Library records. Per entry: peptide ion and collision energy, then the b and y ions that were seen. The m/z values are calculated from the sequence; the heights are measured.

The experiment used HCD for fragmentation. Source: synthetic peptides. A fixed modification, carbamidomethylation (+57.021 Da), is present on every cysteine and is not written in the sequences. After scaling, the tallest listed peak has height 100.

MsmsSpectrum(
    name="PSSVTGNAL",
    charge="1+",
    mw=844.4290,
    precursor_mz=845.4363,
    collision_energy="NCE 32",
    peak_list=[(185.09, 32.0, "b2"), (272.12, 100.0, "b3"), (371.19, 71.0, "b4"), (472.24, 38.0, "b5"), (475.25, 39.0, "y5"), (643.30, 27.0, "b7"), (714.34, 69.0, "b8")]
)

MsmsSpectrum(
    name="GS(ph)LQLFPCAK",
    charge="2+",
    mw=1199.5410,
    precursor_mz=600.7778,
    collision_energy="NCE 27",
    peak_list=[(147.11, 8.0, "y1"), (218.15, 4.0, "y2"), (368.20, 56.0, "y6^2+"), (378.18, 6.0, "y3"), (432.23, 6.0, "y7^2+"), (466.17, 1.0, "b4"), (475.23, 100.0, "y4"), (622.30, 83.0, "y5"), (726.32, 1.0, "b6"), (735.39, 85.0, "y6"), (863.44, 32.0, "y7")]
)

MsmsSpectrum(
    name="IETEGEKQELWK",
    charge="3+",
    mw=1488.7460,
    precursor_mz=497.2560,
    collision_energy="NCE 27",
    peak_list=[(147.11, 6.0, "y1"), (243.13, 18.0, "b2"), (333.19, 6.0, "y2"), (416.24, 1.0, "y6^2+"), (446.28, 2.0, "y3"), (509.27, 12.0, "y8^2+"), (573.79, 6.0, "y9^2+"), (575.32, 2.0, "y4"), (624.32, 100.0, "y10^2+"), (688.84, 80.0, "y11^2+"), (703.38, 3.0, "y5"), (831.47, 2.0, "y6"), (915.44, 2.0, "b8"), (1017.54, 4.0, "y8"), (1044.48, 2.0, "b9")]
)

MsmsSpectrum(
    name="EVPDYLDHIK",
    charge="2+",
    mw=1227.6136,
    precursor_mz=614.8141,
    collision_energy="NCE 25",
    peak_list=[(147.11, 1.0, "y1"), (229.12, 6.0, "b2"), (397.26, 2.0, "y3"), (500.76, 100.0, "y8^2+"), (512.28, 2.0, "y4"), (550.29, 1.0, "y9^2+"), (604.26, 1.0, "b5"), (625.37, 2.0, "y5"), (788.43, 4.0, "y6"), (903.46, 3.0, "y7"), (1000.51, 17.0, "y8")]
)

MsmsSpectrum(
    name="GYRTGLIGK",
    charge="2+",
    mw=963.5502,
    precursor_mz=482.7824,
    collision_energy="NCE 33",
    peak_list=[(147.11, 33.0, "y1"), (204.13, 100.0, "y2"), (221.09, 2.0, "b2"), (317.22, 14.0, "y3"), (324.68, 3.0, "b6^2+"), (377.19, 7.0, "b3"), (454.27, 1.0, "y8^2+"), (478.24, 2.0, "b4"), (487.32, 2.0, "y5"), (535.26, 7.0, "b5"), (588.37, 4.0, "y6"), (648.35, 64.0, "b6"), (744.47, 2.0, "y7"), (761.43, 38.0, "b7"), (818.45, 21.0, "b8")]
)

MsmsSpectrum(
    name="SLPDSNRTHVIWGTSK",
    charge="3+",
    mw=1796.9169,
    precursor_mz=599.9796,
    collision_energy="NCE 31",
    peak_list=[(147.11, 15.0, "y1"), (201.12, 18.0, "b2"), (234.14, 10.0, "y2"), (335.19, 4.0, "y3"), (392.21, 16.0, "y4"), (464.26, 1.0, "y8^2+"), (504.75, 2.0, "b9^2+"), (554.28, 2.0, "b10^2+"), (578.29, 29.0, "y5"), (592.83, 1.0, "y10^2+"), (649.85, 2.0, "y11^2+"), (691.38, 16.0, "y6"), (693.37, 27.0, "y12^2+"), (750.88, 26.0, "y13^2+"), (799.41, 100.0, "y14^2+")]
)

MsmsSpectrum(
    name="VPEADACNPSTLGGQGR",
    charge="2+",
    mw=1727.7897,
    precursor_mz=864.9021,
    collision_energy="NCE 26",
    peak_list=[(197.13, 12.5, "b2"), (326.17, 12.5, "b3"), (397.21, 12.5, "b4"), (474.24, 31.2, "y5"), (512.24, 18.8, "b5"), (583.27, 12.5, "b6"), (587.33, 12.5, "y6"), (688.37, 6.2, "y7"), (743.30, 12.5, "b7"), (815.37, 100.0, "y16^2+"), (857.35, 31.2, "b8"), (872.46, 81.2, "y9"), (986.50, 31.2, "y10"), (1146.53, 25.0, "y11"), (1217.57, 18.8, "y12"), (1332.60, 12.5, "y13"), (1403.63, 12.5, "y14"), (1532.68, 6.2, "y15")]
)

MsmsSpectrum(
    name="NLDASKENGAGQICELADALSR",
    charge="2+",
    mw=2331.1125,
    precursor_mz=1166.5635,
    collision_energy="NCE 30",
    peak_list=[(175.12, 14.0, "y1"), (228.13, 44.0, "b2"), (262.15, 14.0, "y2"), (343.16, 18.0, "b3"), (414.20, 17.0, "b4"), (446.27, 100.0, "y4"), (561.30, 20.0, "y5"), (632.34, 54.0, "y6"), (745.42, 16.0, "y7"), (758.37, 22.0, "b7"), (872.41, 18.0, "b8"), (916.45, 56.0, "y17^2+"), (959.97, 43.0, "y18^2+"), (995.49, 69.0, "y19^2+"), (1034.49, 63.0, "y9"), (1053.00, 15.0, "y20^2+"), (1147.58, 38.0, "y10"), (1275.64, 13.0, "y11"), (1332.66, 66.0, "y12"), (1403.69, 14.0, "y13"), (1460.72, 50.0, "y14"), (1574.76, 51.0, "y15"), (1703.80, 20.0, "y16")]
)

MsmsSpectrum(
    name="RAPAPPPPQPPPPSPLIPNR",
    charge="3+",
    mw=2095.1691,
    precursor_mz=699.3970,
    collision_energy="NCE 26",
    peak_list=[(247.15, 6.0, "b5^2+"), (295.67, 10.0, "b6^2+"), (344.20, 8.0, "b7^2+"), (386.21, 2.0, "y3"), (392.73, 3.0, "b8^2+"), (396.24, 6.0, "b4"), (456.76, 6.0, "b9^2+"), (493.29, 2.0, "b5"), (495.79, 16.0, "y9^2+"), (505.28, 5.0, "b10^2+"), (544.32, 12.0, "y10^2+"), (553.81, 2.0, "b11^2+"), (590.34, 3.0, "b6"), (592.84, 100.0, "y11^2+"), (602.34, 1.0, "b12^2+"), (709.44, 1.0, "y6"), (753.92, 1.0, "y14^2+"), (850.98, 1.0, "y16^2+"), (893.52, 4.0, "y8"), (912.51, 57.0, "b9"), (990.57, 10.0, "y9"), (1087.63, 10.0, "y10"), (1184.68, 15.0, "y11"), (1409.79, 1.0, "y13")]
)

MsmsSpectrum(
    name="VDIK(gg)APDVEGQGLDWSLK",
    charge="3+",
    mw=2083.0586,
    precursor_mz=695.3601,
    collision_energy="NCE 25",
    peak_list=[(147.11, 10.0, "y1"), (215.10, 24.0, "b2"), (260.20, 6.0, "y2"), (328.19, 9.0, "b3"), (347.23, 11.0, "y3"), (409.72, 3.0, "y7^2+"), (473.75, 7.0, "y8^2+"), (476.76, 6.0, "b8^2+"), (502.26, 5.0, "y9^2+"), (533.31, 17.0, "y4"), (541.28, 6.0, "b9^2+"), (566.79, 4.0, "y10^2+"), (570.32, 22.0, "b4"), (633.82, 3.0, "b11^2+"), (641.36, 37.0, "b5"), (648.34, 31.0, "y5"), (662.33, 6.0, "b12^2+"), (722.36, 56.0, "y13^2+"), (738.41, 8.0, "b6"), (757.88, 36.0, "y14^2+"), (761.42, 15.0, "y6"), (818.44, 100.0, "y7"), (853.44, 16.0, "b7"), (878.95, 37.0, "y15^2+"), (935.49, 34.0, "y16^2+"), (946.50, 19.0, "y8"), (952.51, 24.0, "b8"), (993.00, 17.0, "y17^2+"), (1003.52, 71.0, "y9"), (1081.55, 15.0, "b9"), (1132.56, 26.0, "y10"), (1138.57, 5.0, "b10"), (1231.63, 5.0, "y11"), (1443.71, 13.0, "y13"), (1514.75, 7.0, "y14")]
)